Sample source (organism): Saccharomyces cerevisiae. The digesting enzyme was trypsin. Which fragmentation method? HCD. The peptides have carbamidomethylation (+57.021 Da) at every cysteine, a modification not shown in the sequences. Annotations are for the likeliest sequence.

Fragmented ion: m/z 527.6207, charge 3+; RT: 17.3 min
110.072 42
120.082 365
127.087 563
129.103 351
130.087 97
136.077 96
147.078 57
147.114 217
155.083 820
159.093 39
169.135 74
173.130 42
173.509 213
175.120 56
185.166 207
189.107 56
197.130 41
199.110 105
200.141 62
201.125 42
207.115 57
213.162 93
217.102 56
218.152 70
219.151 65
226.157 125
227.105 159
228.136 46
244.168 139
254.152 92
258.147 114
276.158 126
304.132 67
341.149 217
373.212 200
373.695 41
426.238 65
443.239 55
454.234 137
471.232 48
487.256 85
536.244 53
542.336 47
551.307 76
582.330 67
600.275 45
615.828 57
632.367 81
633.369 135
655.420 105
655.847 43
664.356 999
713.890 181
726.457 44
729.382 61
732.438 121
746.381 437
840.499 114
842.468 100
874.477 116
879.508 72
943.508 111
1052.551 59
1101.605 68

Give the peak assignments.
y1 (147.114) | y2 (276.158) | y4 (536.244) | y6 (746.381) | y6++ (373.695) | y7 (874.477) | y9 (1101.605) | y9++ (551.307) | y10++ (615.828) | y11++ (664.356) | y11+++ (443.239) | y12++ (713.890) | b2 (155.083) | b3 (254.152) | y1-H2O (129.103) | y1-NH3 (130.087) | y2-H2O (258.147) | y11-NH3++ (655.847) | a2 (127.087) | a3 (226.157) | int(PV-CO) (169.135) | int(PV) (197.130) | int(PE-CO) (199.110) | int(NL-CO) (200.141) | int(PE) (227.105) | int(NL) (228.136) | int(PEN) (341.149) | int(PENL) (454.234) | int(PLME) (471.232) | int(PENLK) (582.330) | int(PLMEE) (600.275)

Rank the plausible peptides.
1) GPVPENLKPLMEEK 99%